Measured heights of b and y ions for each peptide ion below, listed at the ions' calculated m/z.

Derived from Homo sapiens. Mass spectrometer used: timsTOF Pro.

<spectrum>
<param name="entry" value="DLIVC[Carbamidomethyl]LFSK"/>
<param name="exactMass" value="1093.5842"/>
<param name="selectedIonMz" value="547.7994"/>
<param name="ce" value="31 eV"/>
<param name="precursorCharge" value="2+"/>
<m_z>229.1183 234.1448 342.2024 381.2133 494.2973 601.3014 654.3279 714.3855 753.3964 861.4539 866.4804</m_z>
<I>18 32 45 19 18 11 49 11 100 11 41</I>
<assignment>"b2" "y2" "b3" "y3" "y4" "b5" "y5" "b6" "y6" "b7" "y7"</assignment>
</spectrum>

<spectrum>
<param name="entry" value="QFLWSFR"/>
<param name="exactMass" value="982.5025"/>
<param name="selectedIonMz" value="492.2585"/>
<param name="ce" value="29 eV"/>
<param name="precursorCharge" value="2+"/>
<m_z>276.1343 389.2183 409.2194 595.2987 708.3828 855.4512</m_z>
<I>21 37 25 100 91 75</I>
<assignment>"b2" "b3" "y3" "y4" "y5" "y6"</assignment>
</spectrum>

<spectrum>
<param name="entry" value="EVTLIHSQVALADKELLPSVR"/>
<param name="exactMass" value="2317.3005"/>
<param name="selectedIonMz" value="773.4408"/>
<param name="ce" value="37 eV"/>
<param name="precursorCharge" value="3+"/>
<m_z>229.1183 443.2500 458.2722 471.2926 504.2797 528.8060 539.7982 556.3341 564.3246 571.3562 620.8666 656.3852 684.4403 689.3723 693.3930 705.9194 769.9487 780.4250 813.4647 813.4828 817.9410 874.4831 881.9941 908.4836 931.0251 938.5362 941.5778 995.0782 1007.5520 1045.6021 1056.6047 1078.5891 1127.6418 1191.6732 1240.7260 1262.7103 1311.7631 1377.7373 1410.8315</m_z>
<I>79 35 100 34 65 70 25 41 58 56 60 68 69 30 41 51 32 35 75 47 41 48 71 82 12 91 39 66 20 68 61 32 67 17 44 32 17 35 27</I>
<assignment>"b2" "b4" "y4" "y8++" "b9++" "y9++" "b10++" "b5" "y10++" "y5" "y11++" "y12++" "y6" "b13++" "b6" "y13++" "y14++" "b7" "y15++" "y7" "b15++" "b16++" "y16++" "b8" "b17++" "y17++" "y8" "y18++" "b9" "y19++" "y9" "b10" "y10" "b11" "y11" "b12" "y12" "b13" "y13"</assignment>
</spectrum>

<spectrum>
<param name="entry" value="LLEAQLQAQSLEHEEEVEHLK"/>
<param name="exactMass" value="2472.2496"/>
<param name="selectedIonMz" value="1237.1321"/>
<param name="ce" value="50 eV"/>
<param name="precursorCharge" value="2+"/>
<m_z>625.3668 668.3978 754.4094 796.4564 1149.5535 1677.8079</m_z>
<I>100 21 24 92 45 35</I>
<assignment>"y5" "b6" "y6" "b7" "y9" "y14"</assignment>
</spectrum>

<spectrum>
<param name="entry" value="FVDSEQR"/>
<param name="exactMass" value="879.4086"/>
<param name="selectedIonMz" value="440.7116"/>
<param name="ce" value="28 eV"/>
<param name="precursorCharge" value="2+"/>
<m_z>303.1775 432.2201 519.2521 634.2791 733.3475</m_z>
<I>17 12 17 100 18</I>
<assignment>"y2" "y3" "y4" "y5" "y6"</assignment>
</spectrum>

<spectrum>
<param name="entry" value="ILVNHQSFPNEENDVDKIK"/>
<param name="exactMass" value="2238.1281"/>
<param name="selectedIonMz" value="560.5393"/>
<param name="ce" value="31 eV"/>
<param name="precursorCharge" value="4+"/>
<m_z>388.2918 503.3188 602.3872 650.8226 705.4042 717.4141 724.3568 792.4363 831.4570 939.5047 957.4531 960.4996 1089.5422 1203.5852</m_z>
<I>99 42 63 79 49 100 52 58 53 61 75 21 48 37</I>
<assignment>"y3" "y4" "y5" "y11++" "b6" "y6" "y12++" "b7" "y7" "b8" "y16++" "y8" "y9" "y10"</assignment>
</spectrum>

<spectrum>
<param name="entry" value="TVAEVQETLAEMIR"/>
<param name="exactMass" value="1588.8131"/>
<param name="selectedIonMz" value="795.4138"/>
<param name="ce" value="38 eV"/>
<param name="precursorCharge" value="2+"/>
<m_z>272.1605 401.2031 419.2435 500.2715 548.2861 619.3232 628.3301 732.4073 757.3727 833.4550 858.4203 962.4976 971.5044 1090.5562 1189.6245 1318.6671 1389.7042</m_z>
<I>65 82 44 38 42 43 44 31 42 59 24 46 43 54 100 29 33</I>
<assignment>"b3" "b4" "y3" "b5" "y4" "y5" "b6" "y6" "b7" "y7" "b8" "y8" "b9" "y9" "y10" "y11" "y12"</assignment>
</spectrum>

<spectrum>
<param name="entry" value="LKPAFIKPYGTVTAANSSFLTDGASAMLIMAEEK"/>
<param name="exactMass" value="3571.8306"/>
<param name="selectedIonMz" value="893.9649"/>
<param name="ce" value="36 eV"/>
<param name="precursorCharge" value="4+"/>
<m_z>242.1863 276.1554 405.1980 417.2255 476.2351 482.7457 557.3446 607.2756 658.3923 670.4286 708.9161 720.3597 733.8469 744.4347 779.9532 790.3889 798.5236 833.4437 836.9747 880.4907 924.0067 964.4842 997.5410 1035.5214 1043.4952 1054.0830 1104.6068 1122.5533 1162.1202 1190.6310 1193.5905 1250.6119 1305.1841 1315.7772 1365.6389 1466.6865 1487.8621 1558.8992 1579.7706</m_z>
<I>46 62 54 5 14 49 44 62 59 46 38 74 55 33 48 42 25 68 37 35 22 100 44 63 28 59 37 69 36 29 31 30 23 8 38 16 20 24 4</I>
<assignment>"b2" "y2" "y3" "y7++" "y4" "y8++" "b5" "y5" "b12++" "b6" "b13++" "y6" "y14++" "b14++" "b15++" "y15++" "b7" "y7" "b16++" "b17++" "b18++" "y8" "b19++" "y9" "y20++" "b20++" "b21++" "y10" "b22++" "b23++" "y11" "y12" "b26++" "b12" "y13" "y14" "b14" "b15" "y15"</assignment>
</spectrum>

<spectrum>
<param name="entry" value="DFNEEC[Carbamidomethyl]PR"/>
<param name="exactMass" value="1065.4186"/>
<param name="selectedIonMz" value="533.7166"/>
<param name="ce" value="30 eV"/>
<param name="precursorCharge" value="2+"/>
<m_z>263.1026 377.1456 432.2024 506.1881 561.2449 690.2875 804.3305 951.3989</m_z>
<I>62 40 29 38 56 82 100 29</I>
<assignment>"b2" "b3" "y3" "b4" "y4" "y5" "y6" "y7"</assignment>
</spectrum>

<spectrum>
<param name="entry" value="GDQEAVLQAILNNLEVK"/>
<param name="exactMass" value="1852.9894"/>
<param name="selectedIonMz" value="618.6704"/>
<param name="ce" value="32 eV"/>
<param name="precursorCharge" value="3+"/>
<m_z>375.2238 430.1569 488.3079 501.1940 600.2624 602.3508 713.3464 716.3937 829.4778 841.4050 912.4421 942.5618 1013.5990</m_z>
<I>100 41 75 38 55 77 59 50 42 54 78 47 43</I>
<assignment>"y3" "b4" "y4" "b5" "b6" "y5" "b7" "y6" "y7" "b8" "b9" "y8" "y9"</assignment>
</spectrum>

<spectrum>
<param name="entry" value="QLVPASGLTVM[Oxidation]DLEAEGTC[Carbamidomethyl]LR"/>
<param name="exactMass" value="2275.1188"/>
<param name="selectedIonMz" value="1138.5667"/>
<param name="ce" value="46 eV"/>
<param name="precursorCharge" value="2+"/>
<m_z>341.2183 448.2337 596.3402 606.3028 766.4457 806.3825 935.4251 1113.5973 1310.5715 1409.6399 1670.8306</m_z>
<I>100 36 43 79 66 28 36 43 36 46 47</I>
<assignment>"b3" "y3" "b6" "y5" "b8" "y7" "y8" "b11" "y11" "y12" "b16"</assignment>
</spectrum>